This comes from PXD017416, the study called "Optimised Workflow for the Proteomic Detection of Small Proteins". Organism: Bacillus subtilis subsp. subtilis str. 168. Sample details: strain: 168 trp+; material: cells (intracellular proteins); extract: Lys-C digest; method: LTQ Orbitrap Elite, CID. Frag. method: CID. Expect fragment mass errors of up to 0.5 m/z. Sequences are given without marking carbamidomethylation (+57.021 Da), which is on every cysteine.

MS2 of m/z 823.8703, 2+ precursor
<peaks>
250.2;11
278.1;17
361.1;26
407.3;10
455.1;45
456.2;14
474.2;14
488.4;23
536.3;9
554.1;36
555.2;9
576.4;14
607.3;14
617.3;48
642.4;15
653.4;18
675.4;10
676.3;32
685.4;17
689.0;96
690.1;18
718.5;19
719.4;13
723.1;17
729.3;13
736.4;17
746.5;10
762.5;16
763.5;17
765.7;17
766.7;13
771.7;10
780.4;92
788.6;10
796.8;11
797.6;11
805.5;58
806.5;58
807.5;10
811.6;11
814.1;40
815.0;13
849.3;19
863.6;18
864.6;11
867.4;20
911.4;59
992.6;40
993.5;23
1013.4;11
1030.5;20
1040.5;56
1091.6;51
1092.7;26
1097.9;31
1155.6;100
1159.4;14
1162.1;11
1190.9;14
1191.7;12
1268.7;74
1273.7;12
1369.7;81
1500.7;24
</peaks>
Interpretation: NYTLDEMYENNIK - 0.99
Modified residues: none
Molecular formula: C71H107N17O26S
Calculated mass: 1645.7294 Da
Matched intensity: 43%
Cleavages seen: 10 of 12
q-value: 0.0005
Organism: Bacillus subtilis
Neutral mass: 1645.726 Da
Residues whose order the peaks leave open: N1-Y2, N11-I12
Assigned peaks:
y9 1155.6
y6 780.4
y11 1369.7
y10 1268.7
y7 911.4
y8 1040.5
y5 617.3
b12 1500.7
y4 488.4
b8 1030.5
b7 867.4
b2 278.1
y11++ 685.4
b6 736.4
b5 607.3
b4-H2O 474.2
b9 1159.4
b10 1273.7
a2 250.2
b8-NH3 1013.4